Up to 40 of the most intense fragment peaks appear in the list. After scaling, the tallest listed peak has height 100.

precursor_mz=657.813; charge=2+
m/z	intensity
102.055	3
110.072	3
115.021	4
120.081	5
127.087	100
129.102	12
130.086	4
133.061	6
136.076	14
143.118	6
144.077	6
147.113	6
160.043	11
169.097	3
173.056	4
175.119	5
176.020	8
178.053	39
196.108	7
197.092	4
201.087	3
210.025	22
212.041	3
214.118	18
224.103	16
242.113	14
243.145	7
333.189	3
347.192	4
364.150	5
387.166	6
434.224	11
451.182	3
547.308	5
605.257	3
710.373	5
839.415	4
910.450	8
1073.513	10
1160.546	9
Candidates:
1. (+57.02)-PSYAEYLSAEK: very likely, 85%
Modified residues: carbamidomethylation on the N-terminus
Molecular formula: C59H87N13O21
Share of listed intensity explained: 65%
Protein's organism: Macrostomum lignano
Neutral mass: 1313.611 Da
Ions assigned:
mz,ion
147.11,y1 +K
347.19,y3 +AE
434.22,y4 +S
547.31,y5 +L
710.37,y6 +Y
839.42,y7 +E
910.45,y8 +A
1073.51,y9 +Y
1160.55,y10 +S
242.11,b2 +(+57.02)-PS
605.26,b5 +YAE
129.10,y1-H2O
130.09,y1-NH3
224.10,b2-H2O
387.17,b3-H2O
127.09,a1
214.12,a2
201.09,AE internal
364.15,YAE internal
451.18,SYAE internal
102.06,immonium E
136.08,immonium Y

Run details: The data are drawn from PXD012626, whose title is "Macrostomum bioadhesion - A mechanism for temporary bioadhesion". The sample was taken from Macrostomum lignano. Proteolysis was carried out with trypsin. Instrument = Q Exactive; fragmentation = HCD.